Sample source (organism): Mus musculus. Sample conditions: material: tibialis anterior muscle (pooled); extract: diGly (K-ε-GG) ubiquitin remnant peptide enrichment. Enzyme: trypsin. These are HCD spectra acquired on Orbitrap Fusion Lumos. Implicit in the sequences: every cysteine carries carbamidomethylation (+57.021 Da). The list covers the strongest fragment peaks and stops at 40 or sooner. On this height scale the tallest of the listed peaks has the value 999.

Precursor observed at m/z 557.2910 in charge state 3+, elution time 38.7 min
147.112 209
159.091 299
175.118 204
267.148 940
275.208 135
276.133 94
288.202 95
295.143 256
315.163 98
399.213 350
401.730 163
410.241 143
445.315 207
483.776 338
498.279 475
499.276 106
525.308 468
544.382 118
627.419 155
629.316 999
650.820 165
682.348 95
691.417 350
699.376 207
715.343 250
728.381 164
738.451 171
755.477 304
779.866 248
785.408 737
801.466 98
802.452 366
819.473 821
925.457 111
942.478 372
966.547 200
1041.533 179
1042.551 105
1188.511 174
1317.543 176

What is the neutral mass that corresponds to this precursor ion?
1668.851 Da, obtained as 3 × (m/z − 1.00728).

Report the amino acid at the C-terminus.
R, arginine.

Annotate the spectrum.
y1 +R at 175.118; y3 +SH at 399.213; y4 +V at 498.279; y5 +M at 629.316; y5++ at 315.163; y6 +V at 728.381; y7 +G at 785.408; b7 at 699.376; b9 +WG at 942.478; b10 +V at 1041.533; b7-NH3 at 682.348; b9-NH3 at 925.457; immonium W at 159.091

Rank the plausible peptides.
KLAQSNGWGVMVSHR
Estimated probability: 99%
Not ruled out: none close

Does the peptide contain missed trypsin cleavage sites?
Yes, 1: after K1.

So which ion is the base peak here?
That's y5 at m/z 629.316, in other words the last 5 residues (MVSHR), charge 1+.

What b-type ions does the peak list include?
b7, b9 and b10.